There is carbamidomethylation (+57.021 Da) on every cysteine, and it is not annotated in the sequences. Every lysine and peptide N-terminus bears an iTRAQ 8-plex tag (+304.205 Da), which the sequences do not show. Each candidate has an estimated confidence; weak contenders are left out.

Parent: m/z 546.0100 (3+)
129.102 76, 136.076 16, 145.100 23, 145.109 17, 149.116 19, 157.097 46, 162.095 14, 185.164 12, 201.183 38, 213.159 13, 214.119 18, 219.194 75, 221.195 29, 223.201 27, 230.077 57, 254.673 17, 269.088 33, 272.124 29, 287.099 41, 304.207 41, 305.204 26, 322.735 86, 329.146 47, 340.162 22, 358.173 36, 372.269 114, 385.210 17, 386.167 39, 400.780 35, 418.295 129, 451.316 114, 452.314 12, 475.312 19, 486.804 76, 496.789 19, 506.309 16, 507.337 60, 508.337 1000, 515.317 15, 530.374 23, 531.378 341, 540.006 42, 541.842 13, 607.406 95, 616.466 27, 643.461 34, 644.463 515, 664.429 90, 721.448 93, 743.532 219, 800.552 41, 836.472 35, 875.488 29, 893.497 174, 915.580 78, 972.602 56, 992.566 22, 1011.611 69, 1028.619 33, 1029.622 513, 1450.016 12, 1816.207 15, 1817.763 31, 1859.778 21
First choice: LILVGDGGVGK
P(correct): 99%
Mods: only the fixed ones
Elemental formula: C60[13C]14H130N18[15N]2O20
Mass error: -6.0 ppm
Explained intensity: 80%
Backbone bonds with an ion: 10 of 10
Measured neutral mass: 1635.008 Da
Order taken from the database: none
Fragment ions: 508.337 [y2]; 644.463 [b3]; 1029.622 [b8]; 531.378 [b2]; 743.532 [b4]; 893.497 [y7]; 418.295 [b1]; 451.316 [y1]; 607.406 [y3]; 721.448 [y5]; 664.429 [y4]; 915.580 [b6]; 129.102 [int(VG-CO)]; 1011.611 [b8-H2O]; 230.077 [int(GDG)]; 972.602 [b7]; 329.146 [int(VGDG)]; 157.097 [int(VG)]; 540.006 [p-H2O^3+]; 287.099 [int(GDGG)]; 304.207 [y3^2+]; 800.552 [b5]; 836.472 [y6]; 875.488 [y7-H2O]; 272.124 [int(VGD)]; 616.466 [a3]; 992.566 [y8]; 496.789 [y8^2+]; 214.119 [int(GGV)]; 254.673 [y2^2+]; 385.210 [int(LVGD)]; 213.159 [int(LV)]; 185.164 [int(LV-CO)]; 452.314 [y1 iso1]

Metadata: The sample derives from Phaeodactylum tricornutum. The diatom Phaeodactylum tricornutum was grown under varying iron levels over a diel cycle, or under short-term nitrogen changes with different nitrogen sources. The proteome and phosphoproteome were profiled with iTRAQ labelling to find phosphorylation changes tied to nutrient status. What were the spectra measured on? LTQ Orbitrap Velos.